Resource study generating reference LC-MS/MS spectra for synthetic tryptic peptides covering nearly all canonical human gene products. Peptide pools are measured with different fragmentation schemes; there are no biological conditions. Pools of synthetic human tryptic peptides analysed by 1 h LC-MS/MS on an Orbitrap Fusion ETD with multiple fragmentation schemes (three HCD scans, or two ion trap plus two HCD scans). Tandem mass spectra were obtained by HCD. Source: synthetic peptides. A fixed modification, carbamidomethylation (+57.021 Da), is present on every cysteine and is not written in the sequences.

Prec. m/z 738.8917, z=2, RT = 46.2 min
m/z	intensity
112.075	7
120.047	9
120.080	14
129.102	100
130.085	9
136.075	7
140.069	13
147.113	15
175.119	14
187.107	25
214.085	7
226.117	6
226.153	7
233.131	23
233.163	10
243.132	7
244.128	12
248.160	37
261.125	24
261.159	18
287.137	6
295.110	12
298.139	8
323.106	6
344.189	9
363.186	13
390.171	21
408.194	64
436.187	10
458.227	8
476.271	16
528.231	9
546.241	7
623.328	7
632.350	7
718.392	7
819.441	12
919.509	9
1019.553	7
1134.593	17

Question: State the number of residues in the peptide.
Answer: 13 residues long.

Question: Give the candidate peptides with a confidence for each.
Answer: DVKDTVTEILDTK (98%)

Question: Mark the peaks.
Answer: 129.102 = y1-H2O, 130.085 = y1-NH3, 147.113 = y1, 187.107 = a2, 248.160 = y2, 363.186 = y3, 458.227 = b4, 476.271 = y4, 623.328 = y11-NH3^2, 718.392 = y6, 819.441 = y7, 1019.553 = y9, 1134.593 = y10

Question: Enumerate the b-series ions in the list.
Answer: b4.